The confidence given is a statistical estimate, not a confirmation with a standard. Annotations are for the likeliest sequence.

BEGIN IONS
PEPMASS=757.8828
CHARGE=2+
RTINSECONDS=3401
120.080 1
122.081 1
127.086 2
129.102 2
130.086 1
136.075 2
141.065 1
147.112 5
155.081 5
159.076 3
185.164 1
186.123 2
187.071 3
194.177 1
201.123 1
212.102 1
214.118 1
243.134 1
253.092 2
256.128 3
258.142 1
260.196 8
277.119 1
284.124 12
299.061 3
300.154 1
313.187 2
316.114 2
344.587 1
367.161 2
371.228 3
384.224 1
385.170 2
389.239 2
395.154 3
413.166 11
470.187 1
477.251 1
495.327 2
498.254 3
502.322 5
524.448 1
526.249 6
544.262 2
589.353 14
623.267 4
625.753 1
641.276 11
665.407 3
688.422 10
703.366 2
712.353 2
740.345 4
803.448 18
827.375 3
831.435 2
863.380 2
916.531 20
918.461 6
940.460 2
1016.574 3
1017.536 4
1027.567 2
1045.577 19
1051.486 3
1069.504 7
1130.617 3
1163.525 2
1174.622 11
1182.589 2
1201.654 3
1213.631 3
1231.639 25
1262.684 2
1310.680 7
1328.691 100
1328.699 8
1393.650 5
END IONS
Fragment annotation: 147.112 is y1; 260.196 is y2; 389.239 is y3; 502.322 is y4; 589.353 is y5; 688.422 is y6; 803.448 is y7; 916.531 is y8; 1045.577 is y9; 1174.622 is y10; 1231.639 is y11; 1328.691 is y12; 187.071 is b2; 284.124 is b3; 470.187 is b5; 129.102 is y1-H2O; 130.086 is y1-NH3; 371.228 is y3-H2O; 1027.567 is y9-H2O; 1213.631 is y11-H2O; 1310.680 is y12-H2O; 159.076 is a2; 256.128 is a3; 127.086 is internal-PG-CO; 155.081 is internal-PG; 201.123 is internal-SL; 243.134 is internal-EL; 316.114 is internal-GEE; 413.166 is internal-EPGE; 526.249 is internal-PGEEL; 641.276 is internal-PGEELD
Proposed sequence: GEPGEELDVSLELK - very high
Modified residues: none | Molecular formula: C65H107N15O26 | Calculated monoisotopic mass: 1513.7512 Da | Precursor mass error: -0.1 ppm | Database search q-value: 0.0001 | From protein: GTPase Obg (obg, Q99TK9) | Position in protein: 143-156 | Taxon: Staphylococcus aureus | Order not fixed by the main ion series: G1-E2

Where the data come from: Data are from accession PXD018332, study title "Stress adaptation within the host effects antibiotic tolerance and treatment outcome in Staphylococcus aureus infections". Sample source (organism): Staphylococcus aureus. Sample conditions: extract: insoluble protein fraction, trypsin digest. The proteins had been digested by trypsin. Spectrometer: Q Exactive.